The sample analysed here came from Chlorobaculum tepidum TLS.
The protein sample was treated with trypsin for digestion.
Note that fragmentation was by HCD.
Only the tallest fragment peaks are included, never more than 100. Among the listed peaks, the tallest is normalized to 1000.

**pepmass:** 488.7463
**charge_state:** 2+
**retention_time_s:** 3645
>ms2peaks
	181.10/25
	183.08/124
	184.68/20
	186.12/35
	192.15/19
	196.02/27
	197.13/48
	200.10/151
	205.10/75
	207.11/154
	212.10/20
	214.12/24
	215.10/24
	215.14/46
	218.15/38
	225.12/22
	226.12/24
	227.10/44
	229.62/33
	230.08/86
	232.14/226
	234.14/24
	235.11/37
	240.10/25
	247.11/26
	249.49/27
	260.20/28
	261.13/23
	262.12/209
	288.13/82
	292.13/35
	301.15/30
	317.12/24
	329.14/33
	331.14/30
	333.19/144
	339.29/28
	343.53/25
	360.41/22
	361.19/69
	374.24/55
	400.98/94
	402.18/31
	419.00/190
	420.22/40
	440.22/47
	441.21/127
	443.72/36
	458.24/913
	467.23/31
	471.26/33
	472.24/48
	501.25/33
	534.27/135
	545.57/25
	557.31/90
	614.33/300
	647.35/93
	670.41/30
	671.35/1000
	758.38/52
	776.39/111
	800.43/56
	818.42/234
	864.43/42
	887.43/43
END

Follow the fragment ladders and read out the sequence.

Precursor at m/z 488.7463 and 2+, hence neutral mass 975.478 Da.

Here is the y series, read from the C-terminus and starting from water plus a proton (19.018):
y2 232.14: +213.12 = a gap that may be G + R, or N + V (this step gives no order)
y3 361.19: +129.05 = E
y4 458.24: +97.05 = P
y5 557.31: +99.07 = V
y6 614.33: +57.02 = G
y7 671.35: +57.02 = G
y8 818.42: +147.07 = F
Beyond the last y ion, up to the whole peptide (MH+): 158.07 = a gap that may be A + S, or G + T (this step gives no order)

Result: (158.07 Da)FGGVPE(213.12 Da), incomplete where a mass is shown.

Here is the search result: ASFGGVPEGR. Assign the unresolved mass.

AS weighs 158.069, for the gap of 158.07.
GR weighs 213.123, for the gap of 213.12.
Whole peptide: calculated 975.477 Da, measured 975.478.

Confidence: 99%
Explained peaks:
y2: 232.14
y3: 361.19
y4: 458.24
y5: 557.31
y6: 614.33
y7: 671.35
y8: 818.42
y4-H2O: 440.22
y4-NH3: 441.21
y9-H2O: 887.43
b3-H2O: 288.13
b5-H2O: 402.18
b6-H2O: 501.25
int VP: 197.13
int FG: 205.10
int SF-CO: 207.11
int GGV: 214.12
int PE: 227.10
int SF: 235.11
int FGG: 262.12
int SFG: 292.13